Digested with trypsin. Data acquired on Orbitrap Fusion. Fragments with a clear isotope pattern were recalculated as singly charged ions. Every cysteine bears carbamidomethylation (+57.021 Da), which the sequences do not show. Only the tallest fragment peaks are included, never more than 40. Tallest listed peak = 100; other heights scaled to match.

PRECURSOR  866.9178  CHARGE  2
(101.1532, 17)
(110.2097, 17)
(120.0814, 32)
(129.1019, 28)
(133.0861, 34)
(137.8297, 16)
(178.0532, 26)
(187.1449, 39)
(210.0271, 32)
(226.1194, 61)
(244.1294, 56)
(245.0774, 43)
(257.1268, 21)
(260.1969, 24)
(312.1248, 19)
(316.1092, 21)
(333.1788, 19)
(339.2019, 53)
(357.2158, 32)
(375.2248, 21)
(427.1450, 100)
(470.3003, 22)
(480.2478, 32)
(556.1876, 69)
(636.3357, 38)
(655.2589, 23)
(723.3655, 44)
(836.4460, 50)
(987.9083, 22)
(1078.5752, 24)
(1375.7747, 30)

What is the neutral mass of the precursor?
Multiplying (m/z − 1.00728) by 2 gives a neutral mass of 1731.821 Da.

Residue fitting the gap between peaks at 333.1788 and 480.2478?
Gap: 147.0690 | Match: phenylalanine (F) | Residue mass: 147.0684

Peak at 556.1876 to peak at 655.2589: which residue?
With a residue mass of 99.0684, valine (V) matches the gap of 99.0713.

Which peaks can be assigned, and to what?
imm. F: 120.08
y1-H2O: 129.10
int(SGV-H2O): 226.12
int(SGV): 244.13
int(DE): 245.08
b3: 312.12
y3: 333.18
int(LSGV): 357.22
b4: 427.15
y4: 480.25
b5: 556.19
y6: 636.34
b6: 655.26
y7: 723.37
y8: 836.45
y10: 1078.58

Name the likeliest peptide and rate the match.
[Gln->pyro-Glu]-QEADEVEILSGVFEGK (0.99)

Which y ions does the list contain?
y3, y4, y6, y7, y8 and y10.